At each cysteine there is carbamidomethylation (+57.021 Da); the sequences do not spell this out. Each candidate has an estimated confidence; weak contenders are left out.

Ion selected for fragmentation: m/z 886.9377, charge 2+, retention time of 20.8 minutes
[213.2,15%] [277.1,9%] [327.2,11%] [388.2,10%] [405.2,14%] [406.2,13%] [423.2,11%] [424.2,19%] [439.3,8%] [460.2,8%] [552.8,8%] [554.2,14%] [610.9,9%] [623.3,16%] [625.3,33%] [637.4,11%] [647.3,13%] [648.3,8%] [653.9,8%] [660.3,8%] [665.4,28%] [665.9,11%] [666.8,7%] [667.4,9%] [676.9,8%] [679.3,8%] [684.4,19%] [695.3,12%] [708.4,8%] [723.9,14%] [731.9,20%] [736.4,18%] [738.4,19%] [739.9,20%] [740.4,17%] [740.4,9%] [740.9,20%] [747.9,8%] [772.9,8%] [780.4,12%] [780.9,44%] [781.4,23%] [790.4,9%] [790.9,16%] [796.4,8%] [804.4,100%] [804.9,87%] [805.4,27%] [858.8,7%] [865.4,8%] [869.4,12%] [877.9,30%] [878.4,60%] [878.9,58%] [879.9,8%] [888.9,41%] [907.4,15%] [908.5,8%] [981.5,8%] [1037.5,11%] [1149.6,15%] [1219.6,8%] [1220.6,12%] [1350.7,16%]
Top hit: VINGGSHAGNKLAMQEF - 0.99
PTMs: none | Precursor error: -3.8 ppm | Backbone bonds with an ion: 13 of 16 | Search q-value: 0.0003 | Observed mass: 1771.861 Da | Order not fixed by the main ion series: V1-I2, G5-S6, G9-N10
Identified fragments: 213.2 b2, 277.1 y2-18, 327.2 b3, 405.2 y3-18, 423.2 y3 or b5-18, 424.2 b5-17, 554.2 y4, 623.3 y11^2+, 625.3 y5, 637.4 a7, 647.3 b7-18, 665.4 b7, 695.3 y13^2+, 708.4 a8, 723.9 y14^2+, 736.4 b8, 738.4 y6, 739.9 b15^2+, 780.9 y15^2+, 804.4 b16^2+, 878.4 p-18^2+, 907.4 b10, 908.5 b10 isotope, 1037.5 y9, 1219.6 b13, 1350.7 b14

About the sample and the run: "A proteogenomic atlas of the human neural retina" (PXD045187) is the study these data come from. Sample species: Homo sapiens. Sample conditions: material: neural retina; clinical group: healthy (no visual impairment). The protein sample was treated with chymotrypsin for digestion. These spectra were measured on timsTOF Pro 2. Expect fragment mass errors of up to 0.5 m/z.